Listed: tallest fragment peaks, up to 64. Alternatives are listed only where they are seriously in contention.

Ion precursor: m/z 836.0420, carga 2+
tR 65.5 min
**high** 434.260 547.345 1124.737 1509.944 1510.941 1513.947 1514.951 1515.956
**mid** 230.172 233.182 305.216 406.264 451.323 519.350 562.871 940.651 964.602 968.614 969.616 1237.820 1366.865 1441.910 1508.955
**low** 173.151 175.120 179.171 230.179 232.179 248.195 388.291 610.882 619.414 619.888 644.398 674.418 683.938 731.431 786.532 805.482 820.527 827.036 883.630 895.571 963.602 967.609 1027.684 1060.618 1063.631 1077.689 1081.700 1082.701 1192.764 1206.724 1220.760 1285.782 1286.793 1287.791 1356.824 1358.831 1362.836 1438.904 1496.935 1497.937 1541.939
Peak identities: whole tag = 305.22 | a1 = 406.26 | b1 = 434.26 | y1 = 451.32 | a2 = 519.35 | b2 = 547.35 | y5^2+ = 562.87 | b6^2+ = 610.88 | y6^2+ = 619.41 | b3 = 644.40 | int. PSGK(+304.21) = 674.42 | b4 = 731.43 | prec-H2O^2+ = 827.04 | y2 = 883.63 | y3 = 940.65 | y4 = 1027.68 | y5 = 1124.74 | a6 = 1192.76 | b6 = 1220.76 | y6 = 1237.82
ID: (+304.21)-ELPSGK(+304.21)K(+304.21) [0.99]
Modified residues: a TMTpro tag on the N-terminus, a TMTpro tag on K6 and a TMTpro tag on K7; Elemental formula: C57[13C]21H134N12[15N]6O20; Precursor mass error: +8.7 ppm; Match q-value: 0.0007; From protein: Peroxiredoxin-6 (Prdx6, O08709); Residues: 210-216; Organism: Mus musculus

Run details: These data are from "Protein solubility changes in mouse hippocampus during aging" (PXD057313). Sample origin: Mus musculus. Proteolysis was carried out with trypsin. Instrument and fragmentation method: Orbitrap Exploris 480, HCD.